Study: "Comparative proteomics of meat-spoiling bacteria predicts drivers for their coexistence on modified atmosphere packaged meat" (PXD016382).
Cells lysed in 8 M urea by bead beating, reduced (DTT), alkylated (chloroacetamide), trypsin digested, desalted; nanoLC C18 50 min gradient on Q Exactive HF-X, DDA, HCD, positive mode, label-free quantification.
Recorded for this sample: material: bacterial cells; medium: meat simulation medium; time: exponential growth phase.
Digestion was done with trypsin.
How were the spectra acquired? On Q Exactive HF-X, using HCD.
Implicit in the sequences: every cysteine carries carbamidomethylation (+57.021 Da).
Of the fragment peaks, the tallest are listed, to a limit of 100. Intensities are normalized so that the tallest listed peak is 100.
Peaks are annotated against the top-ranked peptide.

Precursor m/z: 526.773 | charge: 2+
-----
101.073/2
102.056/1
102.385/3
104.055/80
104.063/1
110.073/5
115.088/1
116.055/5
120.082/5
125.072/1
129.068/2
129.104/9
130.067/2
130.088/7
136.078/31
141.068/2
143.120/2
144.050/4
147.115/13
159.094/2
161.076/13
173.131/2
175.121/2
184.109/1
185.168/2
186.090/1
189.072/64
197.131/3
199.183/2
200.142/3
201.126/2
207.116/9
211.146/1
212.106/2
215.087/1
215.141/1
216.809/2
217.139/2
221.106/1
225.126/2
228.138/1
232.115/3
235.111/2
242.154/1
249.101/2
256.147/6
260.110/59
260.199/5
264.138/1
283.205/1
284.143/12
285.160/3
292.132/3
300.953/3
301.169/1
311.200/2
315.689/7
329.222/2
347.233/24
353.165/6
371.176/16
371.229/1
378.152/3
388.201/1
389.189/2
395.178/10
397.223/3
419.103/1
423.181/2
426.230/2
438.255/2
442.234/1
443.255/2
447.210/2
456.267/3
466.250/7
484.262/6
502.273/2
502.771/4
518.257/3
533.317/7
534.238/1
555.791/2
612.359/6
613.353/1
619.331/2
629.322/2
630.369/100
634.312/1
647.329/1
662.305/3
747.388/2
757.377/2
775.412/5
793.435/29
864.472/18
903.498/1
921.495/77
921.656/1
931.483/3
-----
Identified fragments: internal GA-CO = 101.073, imm. M = 104.055, internal GA = 129.068, y1-H2O = 129.104, y1-NH3 = 130.088, imm. Y = 136.078, y1 = 147.115, imm. W = 159.094, a2 = 161.076, internal SL-CO = 173.131, b2 = 189.072, internal SL = 201.126, internal AY-CO = 207.116, a3 = 232.115, internal AY = 235.111, internal PW-CO = 256.147, b3 = 260.110, y2 = 260.199, internal PW = 284.143, internal GAY = 292.132, y5++ = 315.689, y3-H2O = 329.222, y3 = 347.233, internal PWS-H2O = 353.165, internal PWS = 371.176, internal GAYP = 389.189, y6++ = 397.223, internal YPW = 447.210, internal PWSL = 484.262, p-NH3++ = 518.257, y4 = 533.317, internal YPWS = 534.238, y5-H2O = 612.359, y5 = 630.369, y6 = 793.435, y7 = 864.472, y8 = 921.495
Rank 1: MGAYPWSLK [confident]
PTMs: none | Formula: C50H73N11O12S | Calculated monoisotopic mass: 1051.5161 Da | Bond coverage: 8 of 8 | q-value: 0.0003 | Protein match: MBL fold metallo-hydrolase (RAK27_14340, A0AAW9K7U0) | Protein positions: 182-190 | Protein's organism: Carnobacterium maltaromaticum | Measured neutral mass: 1051.531 Da | Order not shown by the fragments: none